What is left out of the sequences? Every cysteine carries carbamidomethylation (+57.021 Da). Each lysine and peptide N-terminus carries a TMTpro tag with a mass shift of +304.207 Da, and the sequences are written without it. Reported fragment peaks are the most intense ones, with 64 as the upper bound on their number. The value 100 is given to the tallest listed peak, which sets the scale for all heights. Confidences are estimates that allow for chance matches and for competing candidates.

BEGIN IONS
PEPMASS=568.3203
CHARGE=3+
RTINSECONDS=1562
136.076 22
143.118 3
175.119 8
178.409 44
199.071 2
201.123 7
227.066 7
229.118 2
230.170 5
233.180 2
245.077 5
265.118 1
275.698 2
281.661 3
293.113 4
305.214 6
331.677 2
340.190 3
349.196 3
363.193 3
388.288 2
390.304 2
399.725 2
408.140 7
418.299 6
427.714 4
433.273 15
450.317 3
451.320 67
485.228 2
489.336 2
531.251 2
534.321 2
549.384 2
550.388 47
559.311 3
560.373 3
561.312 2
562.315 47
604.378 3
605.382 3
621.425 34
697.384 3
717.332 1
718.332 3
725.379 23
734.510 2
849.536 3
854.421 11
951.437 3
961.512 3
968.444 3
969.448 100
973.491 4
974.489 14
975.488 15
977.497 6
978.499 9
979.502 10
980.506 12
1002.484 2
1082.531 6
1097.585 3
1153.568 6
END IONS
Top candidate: QEYEDIAVK
Posterior probability: 99%
Modified residues: only the fixed ones | Calculated monoisotopic mass: 1701.9434 Da | Precursor mass error: -2.6 ppm | Matched intensity: 68% | Backbone bonds with an ion: 8 of 8 | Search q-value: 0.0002 | Organism: Homo sapiens | Residues the ladder does not order: none
Fragment ions: 136.076 [Imm-Y], 201.123 [internal-DI-CO], 227.066 [internal-ED-H2O], 229.118 [internal-DI], 245.077 [internal-ED], 265.118 [internal-EY-CO], 275.698 [y2²⁺], 293.113 [internal-EY], 305.214 [cleaved tag], 408.140 [internal-YED], 433.273 [b1], 451.320 [y1], 534.321 [a2], 550.388 [y2], 562.315 [b2], 621.425 [y3], 697.384 [a3], 725.379 [b3], 734.510 [y4], 849.536 [y5], 854.421 [b4], 951.437 [b5-H2O], 969.448 [b5], 1082.531 [b6], 1153.568 [b7]

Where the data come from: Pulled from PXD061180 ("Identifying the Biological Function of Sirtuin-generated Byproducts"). The sample derives from Homo sapiens. Conditions of this sample: strain: HCT116; material: cell lysate; extract: soluble fraction after 48-58 °C heat gradient; multiplexed treatments: water control, O-acetyl-ADP-ribose, ADP-ribose, nicotinamide, NAD, AMP (1 mM each). Proteins were digested with trypsin. For these measurements the instrument was Orbitrap Fusion Lumos and fragmentation was done by HCD.